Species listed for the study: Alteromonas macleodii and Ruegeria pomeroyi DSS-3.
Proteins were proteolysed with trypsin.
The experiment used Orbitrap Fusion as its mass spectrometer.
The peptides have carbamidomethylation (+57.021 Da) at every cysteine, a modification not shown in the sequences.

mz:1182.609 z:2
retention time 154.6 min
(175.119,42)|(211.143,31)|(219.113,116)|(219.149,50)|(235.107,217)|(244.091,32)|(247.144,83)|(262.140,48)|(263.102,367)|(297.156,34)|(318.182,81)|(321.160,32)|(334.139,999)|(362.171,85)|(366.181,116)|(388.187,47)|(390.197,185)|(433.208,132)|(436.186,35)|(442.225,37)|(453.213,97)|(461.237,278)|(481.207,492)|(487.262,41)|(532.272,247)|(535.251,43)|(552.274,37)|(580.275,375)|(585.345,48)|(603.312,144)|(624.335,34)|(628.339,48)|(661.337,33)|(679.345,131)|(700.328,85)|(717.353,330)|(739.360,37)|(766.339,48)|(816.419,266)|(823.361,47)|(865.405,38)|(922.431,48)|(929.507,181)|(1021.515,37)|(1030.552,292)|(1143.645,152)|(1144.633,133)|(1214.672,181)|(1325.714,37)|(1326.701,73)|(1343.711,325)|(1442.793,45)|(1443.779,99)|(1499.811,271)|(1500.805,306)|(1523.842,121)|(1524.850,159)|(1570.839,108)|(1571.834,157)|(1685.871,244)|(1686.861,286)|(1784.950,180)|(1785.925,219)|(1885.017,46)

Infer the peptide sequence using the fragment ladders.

Precursor record: m/z 1182.609 | charge 2+ | neutral mass 2363.203 Da.

Here is the y series, read from the C-terminus and starting from water plus a proton (19.018):
y2 262.140: +243.122 = possibly D + K, or R + S
y ion 390.197: +128.057 = possibly Q, or A + G
y ion 461.237: +71.040 = A
y ion 532.272: +71.035 = A
y ion 603.312: +71.040 = A
y ion 717.353: +114.041 = N
y ion 816.419: +99.066 = V
y ion 929.507: +113.088 = L/I
y ion 1030.552: +101.045 = T
y ion 1143.645: +113.093 = L/I
y ion 1214.672: +71.027 = A
y ion 1343.711: +129.039 = E
y ion 1442.793: +99.082 = V
y ion 1499.811: +57.018 = G
y ion 1570.839: +71.028 = A
y ion 1685.871: +115.032 = D
y ion 1784.950: +99.079 = V
Last y ion to MH+: 579.26 = a gap, left open

Reading from the N-terminal end, the b series starts at a proton (1.007):
b2 263.102: +262.095 = possibly D + F, or M + M
b3 334.139: +71.037 = A
b4 481.207: +147.068 = F
b5 580.275: +99.068 = V
b6 679.345: +99.070 = V
b ion 865.405: +186.060 = possibly W, or A + D, or E + G
b ion 922.431: +57.026 = G
b ion 1021.515: +99.084 = V

Partial sequence: <262.095>AFVVDAGVEALTLVNAAA<128.057><243.122>. L = Leu or Ile.

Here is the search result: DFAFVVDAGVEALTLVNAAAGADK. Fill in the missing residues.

DF weighs 262.095, for the gap of 262.095.
GA weighs 128.059, for the gap of 128.057.
DK weighs 243.122, for the gap of 243.122.
The whole peptide comes to 2363.201 Da, against 2363.203 measured.

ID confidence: 0.99
Identified fragments: {"y2 +DK": 262.140, "y4 +GA": 390.197, "y5 +A": 461.237, "y6 +A": 532.272, "y7 +A": 603.312, "y8 +N": 717.353, "y9 +V": 816.419, "y10 +L": 929.507, "y11 +T": 1030.552, "y12 +L": 1143.645, "y13 +A": 1214.672, "y14 +E": 1343.711, "y15 +V": 1442.793, "y16 +G": 1499.811, "y17 +A": 1570.839, "y18 +D": 1685.871, "y19 +V": 1784.950, "b2 +DF": 263.102, "b3 +A": 334.139, "b4 +F": 481.207, "b5 +V": 580.275, "b6 +V": 679.345, "b8 +DA": 865.405, "b9 +G": 922.431, "b10 +V": 1021.515, "y8-NH3": 700.328, "y14-H2O": 1325.714, "y14-NH3": 1326.701, "b6-H2O": 661.337, "a2": 235.107, "a4": 453.213, "FA internal": 219.113, "FV-CO internal": 219.149, "DAG internal": 244.091, "FV internal": 247.144, "AFV internal": 318.182, "FAF internal": 366.181, "y16 iso1": 1500.805, "y17 iso1": 1571.834, "y18 iso1": 1686.861}